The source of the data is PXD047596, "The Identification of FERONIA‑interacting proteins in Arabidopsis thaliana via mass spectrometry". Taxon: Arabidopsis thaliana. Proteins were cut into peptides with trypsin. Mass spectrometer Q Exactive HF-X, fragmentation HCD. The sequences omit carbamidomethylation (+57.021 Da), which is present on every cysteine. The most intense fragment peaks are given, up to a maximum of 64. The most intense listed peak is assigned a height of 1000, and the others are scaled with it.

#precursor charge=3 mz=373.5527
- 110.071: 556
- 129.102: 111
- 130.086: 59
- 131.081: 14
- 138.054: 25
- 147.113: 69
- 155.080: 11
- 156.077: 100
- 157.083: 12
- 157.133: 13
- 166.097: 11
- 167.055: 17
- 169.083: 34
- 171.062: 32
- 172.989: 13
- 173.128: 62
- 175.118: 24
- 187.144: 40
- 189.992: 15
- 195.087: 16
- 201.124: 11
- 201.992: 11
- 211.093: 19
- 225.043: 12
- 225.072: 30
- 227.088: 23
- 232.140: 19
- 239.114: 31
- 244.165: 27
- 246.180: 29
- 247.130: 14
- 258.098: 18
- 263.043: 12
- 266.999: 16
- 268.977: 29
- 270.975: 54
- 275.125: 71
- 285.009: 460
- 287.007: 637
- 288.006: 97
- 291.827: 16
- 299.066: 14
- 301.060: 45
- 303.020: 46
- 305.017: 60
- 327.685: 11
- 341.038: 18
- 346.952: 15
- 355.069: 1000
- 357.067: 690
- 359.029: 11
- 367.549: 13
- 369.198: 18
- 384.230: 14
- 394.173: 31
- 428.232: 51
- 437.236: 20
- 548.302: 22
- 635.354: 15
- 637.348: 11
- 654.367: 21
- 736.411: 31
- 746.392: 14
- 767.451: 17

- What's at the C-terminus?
  Residue: lysine (K).

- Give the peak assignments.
  147.113: y1 +K
246.180: y2 +V
654.367: y5 +HRD
327.685: y5²⁺
767.451: y6 +I
384.230: y6²⁺
239.114: b2 +HT
437.236: b7²⁺
129.102: y1-H2O
130.086: y1-NH3
637.348: y5-NH3
428.232: b7-H2O²⁺
367.549: parent-H2O³⁺
110.071: imm H

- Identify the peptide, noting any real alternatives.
  HTIIHRDVK (confidence 98%)

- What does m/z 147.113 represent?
  Peak m/z 147.113 -> y1: the last residue (K), charge 1+.

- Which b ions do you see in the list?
  b2 and b7.